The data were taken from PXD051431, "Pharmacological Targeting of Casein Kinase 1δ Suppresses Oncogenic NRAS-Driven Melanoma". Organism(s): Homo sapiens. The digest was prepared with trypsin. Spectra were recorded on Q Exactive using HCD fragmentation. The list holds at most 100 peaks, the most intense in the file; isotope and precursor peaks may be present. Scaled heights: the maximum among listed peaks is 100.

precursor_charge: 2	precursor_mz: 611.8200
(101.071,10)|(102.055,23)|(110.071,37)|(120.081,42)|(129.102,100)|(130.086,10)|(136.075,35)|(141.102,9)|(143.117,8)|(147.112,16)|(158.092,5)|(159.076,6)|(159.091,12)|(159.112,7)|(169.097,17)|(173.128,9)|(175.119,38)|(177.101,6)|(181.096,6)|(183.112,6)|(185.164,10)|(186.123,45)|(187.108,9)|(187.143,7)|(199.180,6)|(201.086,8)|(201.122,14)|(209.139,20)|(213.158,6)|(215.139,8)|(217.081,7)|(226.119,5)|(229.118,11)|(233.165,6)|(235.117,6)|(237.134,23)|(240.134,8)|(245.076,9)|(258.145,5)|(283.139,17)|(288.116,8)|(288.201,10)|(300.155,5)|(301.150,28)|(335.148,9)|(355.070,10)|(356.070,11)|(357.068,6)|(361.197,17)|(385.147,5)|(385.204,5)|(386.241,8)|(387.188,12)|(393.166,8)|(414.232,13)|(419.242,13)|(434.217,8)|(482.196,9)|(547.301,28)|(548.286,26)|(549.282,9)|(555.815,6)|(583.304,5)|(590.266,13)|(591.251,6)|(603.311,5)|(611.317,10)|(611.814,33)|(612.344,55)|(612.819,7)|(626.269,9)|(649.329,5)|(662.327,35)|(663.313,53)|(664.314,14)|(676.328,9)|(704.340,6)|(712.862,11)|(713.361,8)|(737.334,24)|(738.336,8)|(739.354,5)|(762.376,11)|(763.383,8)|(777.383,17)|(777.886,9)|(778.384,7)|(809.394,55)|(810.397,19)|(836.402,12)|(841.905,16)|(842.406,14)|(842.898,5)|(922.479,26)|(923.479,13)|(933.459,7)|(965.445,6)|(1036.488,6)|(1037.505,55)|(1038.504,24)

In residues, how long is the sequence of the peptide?
10 residues long.

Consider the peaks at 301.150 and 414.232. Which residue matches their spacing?
The gap equals 113.082 and corresponds to leucine or isoleucine (L/I), which has a residue mass of 113.084.

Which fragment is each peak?
| m/z | ion |
|---|---|
| 175.119 | y1+ |
| 335.148 | y2+ |
| 434.217 | y3+ |
| 547.301 | y4+ |
| 662.327 | y5+ |
| 809.394 | y6+ |
| 922.479 | y7+ |
| 1037.505 | y8+ |
| 583.304 | y9++ |
| 186.123 | b2+ |
| 301.150 | b3+ |
| 414.232 | b4+ |
| 676.328 | b6+ |
| 158.092 | y1-NH3+ |
| 169.097 | b2-NH3+ |
| 283.139 | b3-H2O+ |
| 386.241 | a4+ |
| 611.814 | precursor++ |
| 120.081 | immonium F |
| 810.397 | y6+ M+1 |
| 923.479 | y7+ M+1 |
| 1038.504 | y8+ M+1 |

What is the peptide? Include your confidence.
1. GKDLFDLVC(+57.02)R	secure

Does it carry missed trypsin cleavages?
Missed after K2; count 1.

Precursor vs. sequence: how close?
Theory gives m/z 611.8161; the error is then +6.4 ppm.

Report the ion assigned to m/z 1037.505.
That's y8+ at m/z 1037.505, in other words the last 8 residues (DLFDLVCR), charge 1+.